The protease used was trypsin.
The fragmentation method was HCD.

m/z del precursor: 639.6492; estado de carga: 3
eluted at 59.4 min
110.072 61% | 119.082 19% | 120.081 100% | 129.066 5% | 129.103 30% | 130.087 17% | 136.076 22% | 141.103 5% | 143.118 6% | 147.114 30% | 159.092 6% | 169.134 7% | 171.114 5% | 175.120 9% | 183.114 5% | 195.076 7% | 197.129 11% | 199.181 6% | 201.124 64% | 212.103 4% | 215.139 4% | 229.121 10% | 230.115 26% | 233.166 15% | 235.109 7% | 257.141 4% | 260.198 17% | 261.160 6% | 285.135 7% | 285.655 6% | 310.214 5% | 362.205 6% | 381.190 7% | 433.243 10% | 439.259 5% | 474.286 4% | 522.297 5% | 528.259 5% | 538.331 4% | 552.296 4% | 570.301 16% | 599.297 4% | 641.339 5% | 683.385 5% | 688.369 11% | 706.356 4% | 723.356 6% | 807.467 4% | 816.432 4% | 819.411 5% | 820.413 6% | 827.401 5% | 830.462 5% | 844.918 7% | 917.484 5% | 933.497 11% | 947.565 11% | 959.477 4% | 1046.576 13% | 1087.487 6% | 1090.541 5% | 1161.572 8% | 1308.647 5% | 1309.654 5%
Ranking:
- DLSGVHFAMEFLHANTK 99%
Calculated monoisotopic mass: 1915.9251 Da | Intensity explained: 61% | Observed mass: 1915.926 Da
Fragment matches:
* 120.08 = F immonium
* 201.12 = a2
* 110.07 = H immonium
* 129.10 = y1-H2O
* 147.11 = y1
* 130.09 = y1-NH3
* 570.30 = y5
* 233.17 = internal-FL-CO
* 433.24 = y4
* 229.12 = b2
* 1161.57 = y10
* 285.14 = internal-HF
* 381.19 = internal-SGVH
* 844.92 = y15^2
* 723.36 = y12^2
* 362.21 = y3
* 1087.49 = b10
* 261.16 = internal-FL
* 285.66 = y5^2
* 683.39 = y6
* 827.40 = b8
* 1309.65 = y11 13C
* 1308.65 = y11
* 830.46 = y7
* 1090.54 = y9
* 257.14 = internal-HF-CO
* 552.30 = y5-H2O